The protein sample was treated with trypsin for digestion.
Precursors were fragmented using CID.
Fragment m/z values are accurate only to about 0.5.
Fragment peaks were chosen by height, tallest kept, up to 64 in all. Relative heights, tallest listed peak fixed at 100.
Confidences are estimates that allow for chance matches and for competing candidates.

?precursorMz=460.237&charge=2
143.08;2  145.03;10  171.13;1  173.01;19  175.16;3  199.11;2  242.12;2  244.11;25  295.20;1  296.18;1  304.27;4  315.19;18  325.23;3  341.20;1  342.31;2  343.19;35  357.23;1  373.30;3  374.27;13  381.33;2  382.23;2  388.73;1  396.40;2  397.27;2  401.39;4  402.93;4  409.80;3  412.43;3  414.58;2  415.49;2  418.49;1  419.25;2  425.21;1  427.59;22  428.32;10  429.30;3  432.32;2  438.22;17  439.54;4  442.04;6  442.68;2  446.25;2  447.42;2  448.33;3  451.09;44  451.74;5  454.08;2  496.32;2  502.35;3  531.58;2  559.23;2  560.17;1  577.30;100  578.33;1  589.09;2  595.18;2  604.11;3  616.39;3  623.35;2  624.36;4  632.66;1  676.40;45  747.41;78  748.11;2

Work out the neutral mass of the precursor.
(m/z − 1.00728) × 2 = 918.459 Da.

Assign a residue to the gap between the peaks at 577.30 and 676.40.
The peaks are 99.10 apart, matching valine (V) with residue mass 99.07.

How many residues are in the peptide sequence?
Length: 8 residues.

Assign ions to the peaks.
y1 +R at 175.16, y2 +E at 304.27, y4 +LC[+57.0215] at 577.30, y5 +V at 676.40, y6 +A at 747.41, y6++ at 374.27, y7++ +A at 409.80, b2 +TA at 173.01, b3 +A at 244.11, b4 +V at 343.19, b6 +LC[+57.0215] at 616.39, b4-H2O at 325.23, b5-H2O at 438.22, a2 at 145.03, a4 at 315.19, a5 at 428.32, p-H2O++ at 451.09, y4 isotope at 578.33

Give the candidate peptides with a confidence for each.
TAAVLC[+57.0215]ER [confident, 99%]